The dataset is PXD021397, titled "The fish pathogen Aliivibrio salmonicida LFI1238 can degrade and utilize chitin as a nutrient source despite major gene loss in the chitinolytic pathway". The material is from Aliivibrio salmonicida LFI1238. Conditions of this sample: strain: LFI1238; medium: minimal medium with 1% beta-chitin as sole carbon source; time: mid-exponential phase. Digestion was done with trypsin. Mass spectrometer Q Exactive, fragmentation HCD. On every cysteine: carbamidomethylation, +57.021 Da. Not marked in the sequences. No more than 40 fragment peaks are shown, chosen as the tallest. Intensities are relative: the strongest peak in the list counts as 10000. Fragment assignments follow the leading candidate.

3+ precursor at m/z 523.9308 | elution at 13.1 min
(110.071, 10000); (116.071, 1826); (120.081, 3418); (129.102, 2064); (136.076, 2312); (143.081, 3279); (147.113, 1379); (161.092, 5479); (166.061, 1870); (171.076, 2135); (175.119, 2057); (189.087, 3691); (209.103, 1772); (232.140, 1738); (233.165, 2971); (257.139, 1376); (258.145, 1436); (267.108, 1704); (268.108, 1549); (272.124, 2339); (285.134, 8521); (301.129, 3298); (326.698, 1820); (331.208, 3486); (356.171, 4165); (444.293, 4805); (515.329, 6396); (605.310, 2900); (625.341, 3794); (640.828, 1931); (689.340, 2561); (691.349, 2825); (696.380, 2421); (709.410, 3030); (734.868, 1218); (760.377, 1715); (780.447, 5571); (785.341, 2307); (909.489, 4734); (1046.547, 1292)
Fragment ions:
- y_1, 175.119
- y_2, 232.140
- y_3, 331.208
- y_4, 444.293
- y_5, 515.329
- y_6 2+, 326.698
- y_7, 709.410
- y_8, 780.447
- y_9, 909.489
- y_10, 1046.547
- y_11 2+, 605.310
- y_12 2+, 640.828
- y_13 2+, 691.349
- y_14 2+, 734.868
- b_2, 189.087
- b_2-H2O, 171.076
- b_3-H2O, 272.124
- a_2, 161.092
- internal HA, 209.103
- internal HE, 267.108
- internal YH, 301.129
- imm. H, 110.071
- imm. Y, 136.076
Best candidate: TSTAYHEAGHAIVGR
Assignment confidence: confident
Share of listed intensity explained: 62%
Bonds covered: 14 of 14
From protein: ATP-dependent zinc metalloprotease FtsH (hflB, B6END6)
Position in protein: 410-424
Species: Aliivibrio salmonicida
Residues whose order the peaks leave open: none